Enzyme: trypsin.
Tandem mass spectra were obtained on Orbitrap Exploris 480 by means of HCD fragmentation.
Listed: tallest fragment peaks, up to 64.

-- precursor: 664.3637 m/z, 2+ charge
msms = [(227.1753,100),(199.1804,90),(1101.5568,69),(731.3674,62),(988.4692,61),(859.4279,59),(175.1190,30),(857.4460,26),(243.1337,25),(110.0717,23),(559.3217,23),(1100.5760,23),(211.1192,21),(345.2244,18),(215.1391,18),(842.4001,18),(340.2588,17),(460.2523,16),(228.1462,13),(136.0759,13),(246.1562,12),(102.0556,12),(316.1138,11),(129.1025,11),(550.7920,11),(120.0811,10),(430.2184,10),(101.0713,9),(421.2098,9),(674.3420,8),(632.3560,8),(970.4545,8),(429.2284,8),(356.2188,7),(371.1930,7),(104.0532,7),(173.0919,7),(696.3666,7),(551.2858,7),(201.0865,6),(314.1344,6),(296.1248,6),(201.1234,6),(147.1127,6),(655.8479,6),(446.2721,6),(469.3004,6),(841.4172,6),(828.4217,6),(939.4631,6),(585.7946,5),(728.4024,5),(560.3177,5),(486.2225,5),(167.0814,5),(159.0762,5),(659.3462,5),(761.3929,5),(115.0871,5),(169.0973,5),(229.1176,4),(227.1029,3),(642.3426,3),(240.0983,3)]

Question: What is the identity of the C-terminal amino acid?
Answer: Arginine, symbol R.

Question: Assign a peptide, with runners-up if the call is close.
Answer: {"LLLEQGDVDVAR": 0.99}

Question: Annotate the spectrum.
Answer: 175.1190 (y1); 246.1562 (y2); 345.2244 (y3); 460.2523 (y4); 559.3217 (y5); 674.3420 (y6); 731.3674 (y7); 859.4279 (y8); 430.2184 (y8²⁺); 988.4692 (y9); 1101.5568 (y10); 551.2858 (y10²⁺); 227.1753 (b2); 340.2588 (b3); 469.3004 (b4); 228.1462 (y2-H2O); 841.4172 (y8-H2O); 842.4001 (y8-NH3); 421.2098 (y8-H2O²⁺); 970.4545 (y9-H2O); 486.2225 (y9-NH3²⁺); 199.1804 (a2); 655.8479 (prec-NH3²⁺); 215.1391 (LE-CO internal); 243.1337 (LE internal); 356.2188 (LLE internal); 371.1930 (LEQ internal); 101.0713 (imm. Q); 102.0556 (imm. E)